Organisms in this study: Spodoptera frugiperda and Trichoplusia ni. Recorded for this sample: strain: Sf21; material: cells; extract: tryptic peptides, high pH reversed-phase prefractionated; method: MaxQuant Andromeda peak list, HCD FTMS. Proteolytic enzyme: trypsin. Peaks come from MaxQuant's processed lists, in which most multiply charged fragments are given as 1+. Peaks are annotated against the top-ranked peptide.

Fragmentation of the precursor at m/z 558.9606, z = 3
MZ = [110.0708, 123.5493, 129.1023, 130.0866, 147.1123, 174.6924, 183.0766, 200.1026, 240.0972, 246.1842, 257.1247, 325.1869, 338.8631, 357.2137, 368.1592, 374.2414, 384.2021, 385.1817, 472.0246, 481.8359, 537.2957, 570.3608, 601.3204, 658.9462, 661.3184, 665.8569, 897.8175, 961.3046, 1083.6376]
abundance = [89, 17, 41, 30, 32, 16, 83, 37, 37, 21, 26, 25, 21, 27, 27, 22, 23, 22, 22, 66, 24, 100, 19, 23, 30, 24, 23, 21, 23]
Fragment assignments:
imm H: 110.07
y1-H2O: 129.10
y1-NH3: 130.09
y1: 147.11
b2-NH3: 183.08
b2: 200.10
y2: 246.18
internal QQ: 257.12
internal PVQ: 325.19
y3-NH3: 357.21
y3: 374.24
internal QQQ: 385.18
y5: 570.36
y11-NH3++: 665.86
Suggested sequence: AQQQQQQQHPVQVK
Chance of being right: 0.90
Chemical formula: C70H115N25O23
Mass error: +0.1 ppm
Intensity explained: 60%
Bonds covered: 5 of 13
Order not shown by the fragments: A1-Q2, Q3-H9, P10-V11